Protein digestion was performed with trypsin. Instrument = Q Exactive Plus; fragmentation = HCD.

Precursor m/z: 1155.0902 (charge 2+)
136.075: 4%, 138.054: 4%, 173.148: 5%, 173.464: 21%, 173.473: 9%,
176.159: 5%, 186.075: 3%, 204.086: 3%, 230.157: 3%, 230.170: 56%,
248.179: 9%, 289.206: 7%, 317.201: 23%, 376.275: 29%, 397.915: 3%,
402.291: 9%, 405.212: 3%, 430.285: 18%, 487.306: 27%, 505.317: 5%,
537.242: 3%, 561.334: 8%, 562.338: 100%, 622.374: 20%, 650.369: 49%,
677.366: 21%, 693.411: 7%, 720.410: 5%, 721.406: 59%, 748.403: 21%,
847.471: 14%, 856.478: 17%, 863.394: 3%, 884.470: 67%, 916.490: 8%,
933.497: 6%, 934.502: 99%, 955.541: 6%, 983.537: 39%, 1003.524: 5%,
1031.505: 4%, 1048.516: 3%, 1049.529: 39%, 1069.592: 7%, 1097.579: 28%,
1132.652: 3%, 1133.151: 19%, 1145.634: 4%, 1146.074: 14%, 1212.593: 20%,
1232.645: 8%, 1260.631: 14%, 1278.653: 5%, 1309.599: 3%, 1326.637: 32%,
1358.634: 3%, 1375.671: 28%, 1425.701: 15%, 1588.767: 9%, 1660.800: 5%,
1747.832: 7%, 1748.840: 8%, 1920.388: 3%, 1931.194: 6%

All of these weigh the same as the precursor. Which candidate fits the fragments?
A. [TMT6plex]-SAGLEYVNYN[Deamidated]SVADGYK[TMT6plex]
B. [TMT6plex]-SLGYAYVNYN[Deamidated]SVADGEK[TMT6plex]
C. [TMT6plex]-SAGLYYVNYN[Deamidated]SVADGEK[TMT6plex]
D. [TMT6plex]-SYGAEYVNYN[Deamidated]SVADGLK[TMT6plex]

B: [TMT6plex]-SLGYAYVNYN[Deamidated]SVADGEK[TMT6plex].

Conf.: high
Peak annotations:
- 136.08: Y immonium
- 230.17: whole tag
- 289.21: a1
- 317.20: b1
- 376.28: y1
- 402.29: a2
- 405.21: internal LGYA
- 430.29: b2
- 487.31: b3
- 505.32: y2
- 562.34: y3
- 622.37: a4
- 650.37: b4
- 677.37: y4
- 693.41: a5
- 721.41: b5
- 748.40: y5
- 847.47: y6
- 856.48: a6
- 884.47: b6
- 916.49: y7-H2O
- 934.50: y7
- 955.54: a7
- 983.54: b7
- 1049.53: y8
- 1069.59: a8
- 1097.58: b8
- 1146.07: parent-H2O++
- 1212.59: y9
- 1232.65: a9
- 1260.63: b9
- 1309.60: y10-NH3
- 1326.64: y10
- 1358.63: b10-NH3
- 1375.67: b10
- 1425.70: y11
- 1588.77: y12
- 1747.83: b14
- 1748.84: b14 isotope